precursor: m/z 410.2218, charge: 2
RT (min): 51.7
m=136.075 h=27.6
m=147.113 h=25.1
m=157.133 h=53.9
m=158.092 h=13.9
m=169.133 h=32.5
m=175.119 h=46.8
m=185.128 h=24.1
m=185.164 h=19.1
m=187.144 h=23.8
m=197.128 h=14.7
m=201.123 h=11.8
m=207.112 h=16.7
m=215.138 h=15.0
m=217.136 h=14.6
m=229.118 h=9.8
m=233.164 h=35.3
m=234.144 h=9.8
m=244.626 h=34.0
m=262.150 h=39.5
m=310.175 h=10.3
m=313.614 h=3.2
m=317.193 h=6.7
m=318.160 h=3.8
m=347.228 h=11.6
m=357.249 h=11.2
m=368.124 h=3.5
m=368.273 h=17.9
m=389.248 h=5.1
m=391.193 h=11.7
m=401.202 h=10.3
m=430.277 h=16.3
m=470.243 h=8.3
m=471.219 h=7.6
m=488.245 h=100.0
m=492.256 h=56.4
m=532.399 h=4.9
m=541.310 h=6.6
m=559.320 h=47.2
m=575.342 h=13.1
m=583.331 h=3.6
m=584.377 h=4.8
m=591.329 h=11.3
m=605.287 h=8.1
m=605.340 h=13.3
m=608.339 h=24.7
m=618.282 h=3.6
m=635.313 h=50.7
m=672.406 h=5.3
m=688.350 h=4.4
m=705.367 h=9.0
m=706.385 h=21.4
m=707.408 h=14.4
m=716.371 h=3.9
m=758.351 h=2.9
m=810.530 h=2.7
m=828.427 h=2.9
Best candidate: ALFPESR - 99%
Elemental formula: C37H58N10O11
Monoisotopic mass: 818.4287 Da
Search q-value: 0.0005
Protein match: Chromosome alignment-maintaining phosphoprotein 1 (Champ1, Q8K327)
Position in protein: 539-545
Precursor neutral mass: 818.429 Da
Order not fixed by the main ion series: A1-L2
Peak assignments: {"157.133": "a2", "158.092": "y1-NH3", "175.119": "y1", "185.128": "b2", "244.626": "y4^2+", "262.150": "y2", "318.160": "y5^2+", "391.193": "y3", "471.219": "y4-NH3", "488.245": "y4", "618.282": "y5-NH3", "635.313": "y5"}

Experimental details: This sample is of Mus musculus origin. Sample conditions: strain: AML12; material: hepatocyte cell line cells; genotype: doxycycline-inducible Uhrf2-BioID; treatment: doxycycline + MG-132; dose: doxycycline 10 ug/ml, MG-132 5 uM; medium: DMEM, 10% FBS, 1% penicillin/streptomycin, 50 uM biotin; extract: streptavidin pull-down of biotinylated proteins. Digest: trypsin. The instrument was Q Exactive HF.